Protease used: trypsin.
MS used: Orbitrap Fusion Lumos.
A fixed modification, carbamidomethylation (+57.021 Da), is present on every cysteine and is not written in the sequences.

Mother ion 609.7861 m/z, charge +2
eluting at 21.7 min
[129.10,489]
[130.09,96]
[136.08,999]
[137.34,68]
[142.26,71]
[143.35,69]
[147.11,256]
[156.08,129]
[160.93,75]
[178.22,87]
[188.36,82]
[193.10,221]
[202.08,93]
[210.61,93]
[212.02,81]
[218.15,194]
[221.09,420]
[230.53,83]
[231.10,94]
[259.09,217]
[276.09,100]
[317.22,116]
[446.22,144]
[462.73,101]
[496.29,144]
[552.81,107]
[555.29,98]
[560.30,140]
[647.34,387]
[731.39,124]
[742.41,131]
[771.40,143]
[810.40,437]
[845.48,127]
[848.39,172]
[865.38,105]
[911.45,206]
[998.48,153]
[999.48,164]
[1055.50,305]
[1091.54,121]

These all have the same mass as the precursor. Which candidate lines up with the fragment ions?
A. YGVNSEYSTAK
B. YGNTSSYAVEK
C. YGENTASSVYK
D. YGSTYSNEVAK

Answer: D

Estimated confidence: firm, 99%
Annotated peaks: 136.08 is imm Y; 129.10 is y1-H2O; 810.40 is y7; 221.09 is b2; 647.34 is y6; 1055.50 is y10; 147.11 is y1; 193.10 is a2; 911.45 is y8; 218.15 is y2; 999.48 is y9 isotope; 998.48 is y9; 560.30 is y5; 317.22 is y3; 130.09 is y1-NH3; 202.08 is internal-SN